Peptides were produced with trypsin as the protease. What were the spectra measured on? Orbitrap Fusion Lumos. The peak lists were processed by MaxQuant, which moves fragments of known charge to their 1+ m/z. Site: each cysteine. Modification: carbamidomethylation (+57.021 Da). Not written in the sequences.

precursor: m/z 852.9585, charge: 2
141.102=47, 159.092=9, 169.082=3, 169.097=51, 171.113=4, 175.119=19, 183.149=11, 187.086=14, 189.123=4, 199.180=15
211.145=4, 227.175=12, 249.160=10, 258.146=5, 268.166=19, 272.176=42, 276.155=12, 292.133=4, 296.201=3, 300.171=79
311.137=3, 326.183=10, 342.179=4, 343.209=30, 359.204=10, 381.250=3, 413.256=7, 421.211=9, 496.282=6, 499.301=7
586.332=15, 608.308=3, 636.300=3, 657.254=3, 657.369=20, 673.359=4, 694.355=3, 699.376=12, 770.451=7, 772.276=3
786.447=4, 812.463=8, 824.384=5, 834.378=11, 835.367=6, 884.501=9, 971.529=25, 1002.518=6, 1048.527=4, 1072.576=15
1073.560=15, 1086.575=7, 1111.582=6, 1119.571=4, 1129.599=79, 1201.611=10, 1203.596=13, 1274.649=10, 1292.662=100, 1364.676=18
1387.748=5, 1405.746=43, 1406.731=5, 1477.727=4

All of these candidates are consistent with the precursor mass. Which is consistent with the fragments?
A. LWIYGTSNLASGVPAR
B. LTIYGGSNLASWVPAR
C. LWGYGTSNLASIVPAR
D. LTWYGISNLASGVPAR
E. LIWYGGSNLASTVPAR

A, peptide LWIYGTSNLASGVPAR.

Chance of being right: 99%
Fragment assignments:
ion	m/z
int. PA-CO	141.102
imm(W)	159.092
int. PA	169.097
y1	175.119
int. VPA	268.166
a2	272.176
b2	300.171
y3-NH3	326.183
y3	343.209
b3	413.256
y5	499.301
y6	586.332
y7	657.369
y8	770.451
y9	884.501
y10	971.529
y11	1072.576
y12-H2O	1111.582
y12	1129.599
y13-H2O	1274.649
y13	1292.662
y14-H2O	1387.748
y14	1405.746